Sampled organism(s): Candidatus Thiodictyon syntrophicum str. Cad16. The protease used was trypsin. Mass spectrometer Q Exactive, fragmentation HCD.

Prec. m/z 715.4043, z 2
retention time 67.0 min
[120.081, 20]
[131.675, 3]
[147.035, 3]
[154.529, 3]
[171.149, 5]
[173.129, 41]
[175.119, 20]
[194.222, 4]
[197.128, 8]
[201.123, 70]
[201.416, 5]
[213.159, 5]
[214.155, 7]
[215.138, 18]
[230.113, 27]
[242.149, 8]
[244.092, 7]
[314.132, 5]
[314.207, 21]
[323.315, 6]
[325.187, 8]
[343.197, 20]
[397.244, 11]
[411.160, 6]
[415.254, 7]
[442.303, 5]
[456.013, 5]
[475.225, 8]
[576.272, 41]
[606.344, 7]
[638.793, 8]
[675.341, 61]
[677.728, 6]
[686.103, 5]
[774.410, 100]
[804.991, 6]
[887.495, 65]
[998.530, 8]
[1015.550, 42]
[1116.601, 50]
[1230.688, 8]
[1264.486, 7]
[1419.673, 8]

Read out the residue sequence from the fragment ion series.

Neutral mass 1428.794 Da (precursor m/z 715.4043, 2+).

The y series goes from the C-terminus, and its starting value is water plus a proton (19.018):
y1 175.119: +156.101 = R
y? 475.225: +300.106 = possibly H + Y, or N + W
y? 576.272: +101.047 = T
y? 675.341: +99.069 = V
y? 774.410: +99.069 = V
y? 887.495: +113.085 = L/I
y? 1015.550: +128.055 = Q
y? 1116.601: +101.051 = T
Going from the last y ion to the whole peptide (MH+): 313.20 = an unassigned stretch

b series, read from the N-terminus, starting from a proton (1.007):
b2 201.123: +200.116 = possibly L/I + S, or T + V
b3 314.207: +113.084 = L/I
b4 415.254: +101.047 = T

Result: [gap 200.116]LTQLVVT[gap 300.106]R, incomplete where a mass is shown. L stands for leucine or isoleucine, which have the same mass.

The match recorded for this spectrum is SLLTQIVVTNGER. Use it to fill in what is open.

- SL: calculated 200.116, observed 200.116
- NGE: calculated 300.107, observed 300.106
Whole peptide: calculated 1428.794 Da, measured 1428.794.

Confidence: 99%
Labelled peaks:
173.129: a2
175.119: y1
197.128: internal LT-H2O
201.123: b2
213.159: internal IV
214.155: internal QI-CO
215.138: internal LT
230.113: internal TQ
242.149: internal QI
314.207: b3
325.187: internal LTQ-H2O
343.197: internal LTQ
397.244: b4-H2O
415.254: b4
475.225: y4
576.272: y5
606.344: y11-H2O++
675.341: y6
774.410: y7
887.495: y8
998.530: y9-NH3
1015.550: y9
1116.601: y10